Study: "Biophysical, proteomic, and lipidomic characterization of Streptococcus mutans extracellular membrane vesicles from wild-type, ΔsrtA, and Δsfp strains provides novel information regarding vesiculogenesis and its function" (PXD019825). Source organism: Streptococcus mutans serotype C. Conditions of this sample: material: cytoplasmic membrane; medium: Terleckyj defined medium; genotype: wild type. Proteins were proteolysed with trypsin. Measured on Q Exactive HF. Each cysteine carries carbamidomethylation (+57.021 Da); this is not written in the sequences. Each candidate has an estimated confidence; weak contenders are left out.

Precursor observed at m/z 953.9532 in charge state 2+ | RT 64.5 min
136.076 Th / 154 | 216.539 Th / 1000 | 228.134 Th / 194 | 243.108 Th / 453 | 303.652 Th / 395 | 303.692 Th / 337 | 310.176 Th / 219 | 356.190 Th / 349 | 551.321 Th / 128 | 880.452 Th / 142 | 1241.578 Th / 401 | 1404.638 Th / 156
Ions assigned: {"y2 +YK": 310.176, "y5 +GAI": 551.321, "y8 +SQN": 880.452, "y11 +MET": 1241.578, "y12 +Y": 1404.638, "b2 +IN": 228.134, "b3 +Q": 356.190, "int NQ": 243.108, "immonium Y": 136.076}
Best match: INQFYMETSQNGAIYK 90%
Modified residues: none; Calculated monoisotopic mass: 1905.8931 Da; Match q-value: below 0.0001; Protein's organism: Streptococcus mutans; Residues the ladder does not order: I1-N2, M6-T8, S9-N11, G12-I14, Y15-K16